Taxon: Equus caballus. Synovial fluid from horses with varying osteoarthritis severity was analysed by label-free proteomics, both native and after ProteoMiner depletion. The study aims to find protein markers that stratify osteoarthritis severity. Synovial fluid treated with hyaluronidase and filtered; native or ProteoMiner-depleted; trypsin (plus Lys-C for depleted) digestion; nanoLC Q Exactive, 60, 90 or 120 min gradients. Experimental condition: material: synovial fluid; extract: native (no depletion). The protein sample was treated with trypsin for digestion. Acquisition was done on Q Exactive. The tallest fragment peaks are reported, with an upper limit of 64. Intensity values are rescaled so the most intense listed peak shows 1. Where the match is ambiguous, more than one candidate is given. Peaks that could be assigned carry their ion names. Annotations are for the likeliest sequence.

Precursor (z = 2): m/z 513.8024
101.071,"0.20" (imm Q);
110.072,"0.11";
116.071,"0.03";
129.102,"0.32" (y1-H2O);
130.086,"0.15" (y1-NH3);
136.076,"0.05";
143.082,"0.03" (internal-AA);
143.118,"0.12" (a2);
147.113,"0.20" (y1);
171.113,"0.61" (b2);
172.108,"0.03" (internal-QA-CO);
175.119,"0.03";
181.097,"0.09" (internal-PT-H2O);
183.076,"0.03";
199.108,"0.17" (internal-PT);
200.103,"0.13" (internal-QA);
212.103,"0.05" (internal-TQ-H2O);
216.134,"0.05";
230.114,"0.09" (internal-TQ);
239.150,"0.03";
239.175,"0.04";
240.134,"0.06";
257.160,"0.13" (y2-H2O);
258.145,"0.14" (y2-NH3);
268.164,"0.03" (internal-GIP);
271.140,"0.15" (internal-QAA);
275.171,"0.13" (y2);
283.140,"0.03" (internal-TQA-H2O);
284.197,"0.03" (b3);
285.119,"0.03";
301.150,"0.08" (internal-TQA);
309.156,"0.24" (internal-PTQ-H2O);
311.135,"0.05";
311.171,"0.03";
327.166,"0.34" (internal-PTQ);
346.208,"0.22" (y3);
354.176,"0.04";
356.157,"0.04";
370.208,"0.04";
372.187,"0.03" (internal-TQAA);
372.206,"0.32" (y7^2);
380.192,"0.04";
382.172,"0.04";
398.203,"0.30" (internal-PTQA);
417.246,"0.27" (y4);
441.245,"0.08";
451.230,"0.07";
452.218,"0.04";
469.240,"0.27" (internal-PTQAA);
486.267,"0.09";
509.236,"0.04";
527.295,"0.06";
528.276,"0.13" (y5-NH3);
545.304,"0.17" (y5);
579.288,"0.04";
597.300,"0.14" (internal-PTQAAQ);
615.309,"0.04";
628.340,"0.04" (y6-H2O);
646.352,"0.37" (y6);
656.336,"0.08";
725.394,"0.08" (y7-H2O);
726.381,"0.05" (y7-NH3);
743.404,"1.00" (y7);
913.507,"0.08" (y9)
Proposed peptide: IGIPTQAAQK
Match confidence: very high
Elemental formula: C45H79N13O14
Calculated monoisotopic mass: 1025.5869 Da
Matched intensity: 85%
Cleavages seen: 9 of 9
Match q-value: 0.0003
Precursor neutral mass: 1025.590 Da